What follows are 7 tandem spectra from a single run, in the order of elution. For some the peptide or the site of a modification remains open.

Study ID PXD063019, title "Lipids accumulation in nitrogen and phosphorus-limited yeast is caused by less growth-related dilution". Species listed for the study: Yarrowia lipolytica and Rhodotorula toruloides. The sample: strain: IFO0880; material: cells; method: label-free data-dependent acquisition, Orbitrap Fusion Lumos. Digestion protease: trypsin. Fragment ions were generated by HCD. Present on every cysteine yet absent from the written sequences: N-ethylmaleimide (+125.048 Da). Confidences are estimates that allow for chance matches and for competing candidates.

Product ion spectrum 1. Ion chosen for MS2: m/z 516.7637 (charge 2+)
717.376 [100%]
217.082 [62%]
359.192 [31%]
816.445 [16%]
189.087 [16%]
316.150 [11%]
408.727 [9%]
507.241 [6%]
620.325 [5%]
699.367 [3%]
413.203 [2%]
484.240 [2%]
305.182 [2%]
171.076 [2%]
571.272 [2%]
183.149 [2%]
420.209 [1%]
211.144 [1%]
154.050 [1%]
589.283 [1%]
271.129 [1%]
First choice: SEVPLSDASK - 99%
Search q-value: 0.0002
Ion assignments:
717.376 [100%] y7
217.082 [62%] b2
359.192 [31%] y7^2
816.445 [16%] y8
189.087 [16%] a2
316.150 [11%] b3
408.727 [9%] y8^2
507.241 [6%] y5
620.325 [5%] y6
699.367 [3%] y7-H2O
413.203 [2%] b4
484.240 [2%] internal-PLSDA
305.182 [2%] y3
171.076 [2%] ?
571.272 [2%] internal-PLSDAS
183.149 [2%] internal-PL-CO
420.209 [1%] y4
211.144 [1%] internal-PL
154.050 [1%] ?
589.283 [1%] ?
271.129 [1%] ?

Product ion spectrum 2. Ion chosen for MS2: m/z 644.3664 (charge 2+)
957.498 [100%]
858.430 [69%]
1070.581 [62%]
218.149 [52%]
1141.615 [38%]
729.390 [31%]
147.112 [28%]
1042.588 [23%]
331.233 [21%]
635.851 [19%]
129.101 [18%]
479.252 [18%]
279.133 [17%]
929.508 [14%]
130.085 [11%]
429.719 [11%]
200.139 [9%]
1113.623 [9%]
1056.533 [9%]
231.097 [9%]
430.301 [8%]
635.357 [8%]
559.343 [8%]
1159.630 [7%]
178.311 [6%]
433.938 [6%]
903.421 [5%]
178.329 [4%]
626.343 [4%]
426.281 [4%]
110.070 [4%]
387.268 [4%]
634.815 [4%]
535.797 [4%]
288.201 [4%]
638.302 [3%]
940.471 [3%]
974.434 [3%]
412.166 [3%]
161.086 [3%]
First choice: RAVVTSDEVIAK - 99%
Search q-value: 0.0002
Ion assignments:
957.498 [100%] b9
858.430 [69%] b8
1070.581 [62%] b10
218.149 [52%] y2
1141.615 [38%] b11
729.390 [31%] b7
147.112 [28%] y1
1042.588 [23%] a10
331.233 [21%] y3
635.851 [19%] precursor-NH3^2
129.101 [18%] y1-H2O
479.252 [18%] b9^2
279.133 [17%] ?
929.508 [14%] a9
130.085 [11%] y1-NH3
429.719 [11%] b8^2
200.139 [9%] y2-H2O
1113.623 [9%] a11
1056.533 [9%] ?
231.097 [9%] ?
430.301 [8%] y4
635.357 [8%] precursor-H2O^2
559.343 [8%] y5
1159.630 [7%] ?
178.311 [6%] ?
433.938 [6%] ?
903.421 [5%] ?
178.329 [4%] ?
626.343 [4%] ?
426.281 [4%] b4
110.070 [4%] ?
387.268 [4%] ?
634.815 [4%] ?
535.797 [4%] b10^2
288.201 [4%] ?
638.302 [3%] ?
940.471 [3%] b9-NH3
974.434 [3%] ?
412.166 [3%] ?
161.086 [3%] ?

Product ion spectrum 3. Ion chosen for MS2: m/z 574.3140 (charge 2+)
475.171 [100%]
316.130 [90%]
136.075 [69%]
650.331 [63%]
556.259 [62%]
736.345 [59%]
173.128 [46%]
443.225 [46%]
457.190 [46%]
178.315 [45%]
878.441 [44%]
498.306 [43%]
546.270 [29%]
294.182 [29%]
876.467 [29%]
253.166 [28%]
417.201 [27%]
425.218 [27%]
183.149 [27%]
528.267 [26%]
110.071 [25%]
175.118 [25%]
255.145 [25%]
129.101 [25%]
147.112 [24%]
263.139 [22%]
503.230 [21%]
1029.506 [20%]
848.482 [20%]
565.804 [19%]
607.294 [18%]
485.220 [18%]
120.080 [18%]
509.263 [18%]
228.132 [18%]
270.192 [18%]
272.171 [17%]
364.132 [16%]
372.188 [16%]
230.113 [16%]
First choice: LRLDYSQPR - 95%
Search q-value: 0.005
Ion assignments:
475.171 [100%] ?
316.130 [90%] ?
136.075 [69%] imm(Y)
650.331 [63%] y5
556.259 [62%] ?
736.345 [59%] ?
173.128 [46%] ?
443.225 [46%] ?
457.190 [46%] ?
178.315 [45%] ?
878.441 [44%] y7
498.306 [43%] b4
546.270 [29%] ?
294.182 [29%] ?
876.467 [29%] b7
253.166 [28%] b2-NH3
417.201 [27%] ?
425.218 [27%] ?
183.149 [27%] ?
528.267 [26%] ?
110.071 [25%] ?
175.118 [25%] y1
255.145 [25%] y2-NH3
129.101 [25%] ?
147.112 [24%] ?
263.139 [22%] ?
503.230 [21%] ?
1029.506 [20%] ?
848.482 [20%] ?
565.804 [19%] precursor-NH3^2
607.294 [18%] ?
485.220 [18%] ?
120.080 [18%] ?
509.263 [18%] y8-NH3^2
228.132 [18%] ?
270.192 [18%] b2
272.171 [17%] y2
364.132 [16%] ?
372.188 [16%] ?
230.113 [16%] ?

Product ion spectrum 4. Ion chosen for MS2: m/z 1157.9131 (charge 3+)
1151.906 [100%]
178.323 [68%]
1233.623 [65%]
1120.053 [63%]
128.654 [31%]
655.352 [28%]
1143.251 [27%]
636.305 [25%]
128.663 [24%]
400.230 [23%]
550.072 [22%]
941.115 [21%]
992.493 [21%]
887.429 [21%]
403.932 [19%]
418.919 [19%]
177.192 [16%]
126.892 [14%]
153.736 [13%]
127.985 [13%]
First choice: LRGFGSTSTASPAPGTPLGLSTSGHGSFTSPGTPAGR - 60%; something unlisted - 40%
Ion assignments:
1151.906 [100%] precursor-H2O^3
178.323 [68%] ?
1233.623 [65%] b13
1120.053 [63%] y24^2
128.654 [31%] ?
655.352 [28%] y7
1143.251 [27%] ?
636.305 [25%] y13^2
128.663 [24%] ?
400.230 [23%] y4
550.072 [22%] ?
941.115 [21%] ?
992.493 [21%] y21^2
887.429 [21%] y19^2
403.932 [19%] ?
418.919 [19%] ?
177.192 [16%] ?
126.892 [14%] ?
153.736 [13%] ?
127.985 [13%] ?

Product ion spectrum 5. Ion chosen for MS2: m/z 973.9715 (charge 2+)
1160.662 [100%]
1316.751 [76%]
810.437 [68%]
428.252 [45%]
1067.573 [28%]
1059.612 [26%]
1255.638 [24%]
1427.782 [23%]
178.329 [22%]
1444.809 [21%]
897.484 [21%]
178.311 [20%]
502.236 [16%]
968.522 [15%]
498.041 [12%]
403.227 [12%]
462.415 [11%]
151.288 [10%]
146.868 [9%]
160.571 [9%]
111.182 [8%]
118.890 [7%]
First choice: ALGSMMTGMVASPPTSPPSK - 90%
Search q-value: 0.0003
Ion assignments:
1160.662 [100%] ?
1316.751 [76%] ?
810.437 [68%] y8
428.252 [45%] y4
1067.573 [28%] y11
1059.612 [26%] ?
1255.638 [24%] y13
1427.782 [23%] ?
178.329 [22%] ?
1444.809 [21%] ?
897.484 [21%] ?
178.311 [20%] ?
502.236 [16%] ?
968.522 [15%] y10
498.041 [12%] ?
403.227 [12%] ?
462.415 [11%] ?
151.288 [10%] ?
146.868 [9%] ?
160.571 [9%] ?
111.182 [8%] ?
118.890 [7%] ?
Another precursor seems to contribute: GSTQQQGVTSTNALVDVIK, 2+, precursor 973.51. Ions: y10 (1059.612); y11 (1160.662); y13 (1316.751); y14 (1444.809)

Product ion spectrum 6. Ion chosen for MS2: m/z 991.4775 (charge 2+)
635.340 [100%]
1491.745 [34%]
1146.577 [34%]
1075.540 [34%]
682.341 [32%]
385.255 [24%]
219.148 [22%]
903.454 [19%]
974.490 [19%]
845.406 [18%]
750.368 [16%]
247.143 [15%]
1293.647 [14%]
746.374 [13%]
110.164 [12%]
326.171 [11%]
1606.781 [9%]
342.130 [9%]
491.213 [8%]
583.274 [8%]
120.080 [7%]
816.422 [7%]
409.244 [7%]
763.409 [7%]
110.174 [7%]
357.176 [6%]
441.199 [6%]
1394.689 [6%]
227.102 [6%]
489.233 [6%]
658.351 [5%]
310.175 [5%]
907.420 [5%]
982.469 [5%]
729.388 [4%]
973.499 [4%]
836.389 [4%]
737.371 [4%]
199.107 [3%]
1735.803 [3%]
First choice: FVEDPTFATASSAASDPLR - 99%
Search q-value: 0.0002 | Species: Rhodotorula toruloides
Ion assignments:
635.340 [100%] ?
1491.745 [34%] y15
1146.577 [34%] y12
1075.540 [34%] y11
682.341 [32%] ?
385.255 [24%] y3
219.148 [22%] a2
903.454 [19%] y9
974.490 [19%] y10
845.406 [18%] ?
750.368 [16%] ?
247.143 [15%] b2
1293.647 [14%] y13
746.374 [13%] y15^2
110.164 [12%] ?
326.171 [11%] internal-DPL
1606.781 [9%] y16
342.130 [9%] internal-EDP
491.213 [8%] b4
583.274 [8%] ?
120.080 [7%] imm(F)
816.422 [7%] y8
409.244 [7%] ?
763.409 [7%] ?
110.174 [7%] ?
357.176 [6%] ?
441.199 [6%] internal-VEDP
1394.689 [6%] y14
227.102 [6%] ?
489.233 [6%] ?
658.351 [5%] y6
310.175 [5%] ?
907.420 [5%] b8
982.469 [5%] precursor-H2O^2
729.388 [4%] y7
973.499 [4%] ?
836.389 [4%] b7
737.371 [4%] y15-H2O^2
199.107 [3%] internal-PT
1735.803 [3%] y17

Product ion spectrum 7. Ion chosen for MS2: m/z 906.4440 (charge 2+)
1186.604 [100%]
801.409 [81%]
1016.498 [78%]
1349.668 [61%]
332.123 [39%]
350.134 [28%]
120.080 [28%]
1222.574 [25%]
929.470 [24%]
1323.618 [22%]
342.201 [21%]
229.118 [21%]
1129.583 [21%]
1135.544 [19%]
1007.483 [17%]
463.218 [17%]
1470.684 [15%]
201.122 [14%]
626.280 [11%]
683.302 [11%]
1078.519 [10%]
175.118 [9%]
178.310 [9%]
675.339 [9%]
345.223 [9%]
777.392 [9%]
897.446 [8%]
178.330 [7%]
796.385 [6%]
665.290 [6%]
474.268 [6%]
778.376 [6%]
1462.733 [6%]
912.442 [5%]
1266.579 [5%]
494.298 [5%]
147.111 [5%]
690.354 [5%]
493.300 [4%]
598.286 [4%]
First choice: DSFLYGLSQPTEEGIR - 99%
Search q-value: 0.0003
Ion assignments:
1186.604 [100%] y11
801.409 [81%] y7
1016.498 [78%] y9
1349.668 [61%] y12
332.123 [39%] b3-H2O
350.134 [28%] b3
120.080 [28%] imm(F)
1222.574 [25%] ?
929.470 [24%] y8
1323.618 [22%] ?
342.201 [21%] ?
229.118 [21%] ?
1129.583 [21%] y10
1135.544 [19%] ?
1007.483 [17%] ?
463.218 [17%] b4
1470.684 [15%] ?
201.122 [14%] internal-LS
626.280 [11%] b5
683.302 [11%] b6
1078.519 [10%] ?
175.118 [9%] y1
178.310 [9%] ?
675.339 [9%] y12^2
345.223 [9%] y3
777.392 [9%] ?
897.446 [8%] precursor-H2O^2
178.330 [7%] ?
796.385 [6%] b7
665.290 [6%] b6-H2O
474.268 [6%] y4
778.376 [6%] b7-H2O
1462.733 [6%] ?
912.442 [5%] y8-NH3
1266.579 [5%] ?
494.298 [5%] ?
147.111 [5%] ?
690.354 [5%] ?
493.300 [4%] ?
598.286 [4%] a5